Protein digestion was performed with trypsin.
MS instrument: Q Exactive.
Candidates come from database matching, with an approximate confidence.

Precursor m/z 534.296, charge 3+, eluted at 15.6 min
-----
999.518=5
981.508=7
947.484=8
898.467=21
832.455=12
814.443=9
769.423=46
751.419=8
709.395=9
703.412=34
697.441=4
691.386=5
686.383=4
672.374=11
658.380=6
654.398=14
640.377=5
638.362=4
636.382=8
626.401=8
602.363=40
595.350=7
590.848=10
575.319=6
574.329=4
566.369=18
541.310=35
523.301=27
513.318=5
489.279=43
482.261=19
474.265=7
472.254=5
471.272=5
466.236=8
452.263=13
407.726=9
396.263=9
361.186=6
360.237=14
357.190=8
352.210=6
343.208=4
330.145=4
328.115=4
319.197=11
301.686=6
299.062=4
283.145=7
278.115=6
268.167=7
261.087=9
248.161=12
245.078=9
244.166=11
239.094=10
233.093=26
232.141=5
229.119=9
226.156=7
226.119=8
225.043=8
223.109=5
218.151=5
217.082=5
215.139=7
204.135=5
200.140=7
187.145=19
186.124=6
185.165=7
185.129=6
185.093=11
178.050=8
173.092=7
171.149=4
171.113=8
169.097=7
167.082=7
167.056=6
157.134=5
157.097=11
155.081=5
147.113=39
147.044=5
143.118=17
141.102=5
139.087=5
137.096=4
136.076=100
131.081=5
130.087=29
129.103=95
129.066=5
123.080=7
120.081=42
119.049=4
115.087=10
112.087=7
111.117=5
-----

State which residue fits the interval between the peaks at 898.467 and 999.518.
The residue mass of threonine (T) is 101.048, which matches the gap of 101.051.

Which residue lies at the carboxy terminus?
Lysine [K].

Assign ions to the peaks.
y1 147.113 | y2 204.135 | y3 360.237 | y4 489.279 | y5 602.363 | y5^2 301.686 | y6 703.412 | y6^2 352.210 | y7 832.455 | y8 947.484 | b3 357.190 | b5 541.310 | b6 654.398 | b7 769.423 | b8 898.467 | b9 999.518 | y1-18 129.103 | y1-17 130.087 | y2-18 186.124 | y3-17 343.208 | y4-18 471.272 | y4-17 472.254 | y6-17 686.383 | y7-18 814.443 | y7-18^2 407.726 | b4-18 452.263 | b5-18 523.301 | b6-18 636.382 | b7-18 751.419 | b9-18 981.508 | a2 173.092 | a5 513.318 | a6 626.401 | Imm-R-17 112.087

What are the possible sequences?
EARIALDETIERGK, 0.99

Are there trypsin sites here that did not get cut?
Missed sites: 2, after R3 and R12.

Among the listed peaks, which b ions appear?
b3, b5, b6, b7, b8 and b9.

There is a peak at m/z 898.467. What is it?
m/z: 898.467 | Ion: b8 | Description: the first 8 residues (EARIALDE), charge 1+